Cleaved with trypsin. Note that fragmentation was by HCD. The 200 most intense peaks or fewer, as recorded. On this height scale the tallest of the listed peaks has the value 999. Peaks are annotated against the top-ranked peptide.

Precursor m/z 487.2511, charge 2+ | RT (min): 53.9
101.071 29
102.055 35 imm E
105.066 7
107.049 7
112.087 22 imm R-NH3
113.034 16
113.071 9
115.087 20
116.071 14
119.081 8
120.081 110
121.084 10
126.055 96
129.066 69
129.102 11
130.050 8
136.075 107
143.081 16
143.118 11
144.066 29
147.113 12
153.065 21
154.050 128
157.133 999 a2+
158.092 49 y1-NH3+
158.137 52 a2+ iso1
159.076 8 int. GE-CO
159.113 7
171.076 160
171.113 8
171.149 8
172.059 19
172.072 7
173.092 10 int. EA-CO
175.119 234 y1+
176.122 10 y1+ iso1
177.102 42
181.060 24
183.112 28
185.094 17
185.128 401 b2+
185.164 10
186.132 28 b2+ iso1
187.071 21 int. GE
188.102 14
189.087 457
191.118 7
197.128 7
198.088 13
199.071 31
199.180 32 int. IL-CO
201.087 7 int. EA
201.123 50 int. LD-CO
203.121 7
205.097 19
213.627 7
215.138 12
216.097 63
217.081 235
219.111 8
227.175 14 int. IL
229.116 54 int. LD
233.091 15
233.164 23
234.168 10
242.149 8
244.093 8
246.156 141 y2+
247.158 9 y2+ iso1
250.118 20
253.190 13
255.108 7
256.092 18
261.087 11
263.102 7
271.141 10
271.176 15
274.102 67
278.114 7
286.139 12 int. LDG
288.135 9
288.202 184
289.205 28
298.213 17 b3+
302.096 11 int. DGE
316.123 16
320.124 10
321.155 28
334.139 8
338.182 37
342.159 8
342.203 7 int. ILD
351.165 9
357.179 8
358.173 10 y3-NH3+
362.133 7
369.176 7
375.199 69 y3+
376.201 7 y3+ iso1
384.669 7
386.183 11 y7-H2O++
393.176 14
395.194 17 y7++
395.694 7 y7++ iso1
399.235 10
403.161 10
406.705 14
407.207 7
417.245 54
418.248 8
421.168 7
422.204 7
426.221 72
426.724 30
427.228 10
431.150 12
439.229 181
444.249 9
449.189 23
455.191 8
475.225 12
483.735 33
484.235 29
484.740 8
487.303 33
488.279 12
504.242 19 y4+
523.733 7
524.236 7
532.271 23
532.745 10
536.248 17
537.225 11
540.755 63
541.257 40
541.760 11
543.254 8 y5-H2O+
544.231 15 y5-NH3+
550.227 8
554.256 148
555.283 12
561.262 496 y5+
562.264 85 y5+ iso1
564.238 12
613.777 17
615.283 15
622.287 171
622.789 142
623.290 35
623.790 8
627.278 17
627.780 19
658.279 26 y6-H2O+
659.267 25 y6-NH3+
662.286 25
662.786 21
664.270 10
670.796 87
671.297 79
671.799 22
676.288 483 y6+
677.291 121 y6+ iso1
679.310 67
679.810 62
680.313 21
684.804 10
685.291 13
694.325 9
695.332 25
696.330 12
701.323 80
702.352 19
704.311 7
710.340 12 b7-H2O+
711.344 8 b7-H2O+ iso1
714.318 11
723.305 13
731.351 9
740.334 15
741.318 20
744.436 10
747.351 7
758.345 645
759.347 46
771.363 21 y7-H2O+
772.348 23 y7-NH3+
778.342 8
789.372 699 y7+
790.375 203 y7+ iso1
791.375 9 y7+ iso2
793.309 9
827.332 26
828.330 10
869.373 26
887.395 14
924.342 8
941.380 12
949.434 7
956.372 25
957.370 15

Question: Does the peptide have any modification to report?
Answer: The answer is no.

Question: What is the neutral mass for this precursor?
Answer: 972.488 Da, the result of (m/z minus 1.00728) times 2.

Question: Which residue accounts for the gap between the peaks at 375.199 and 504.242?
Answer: Measured gap 129.043 versus residue mass 129.043: a match to glutamate (E).

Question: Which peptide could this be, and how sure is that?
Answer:
#1 AILDGEEAR [99%]

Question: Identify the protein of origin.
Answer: Apolipoprotein B receptor (APOBR, Q0VD83), residues 294 to 302.

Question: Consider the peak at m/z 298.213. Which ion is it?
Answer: mz=298.213; ion=b3+; description=the first 3 residues (AIL), charge 1+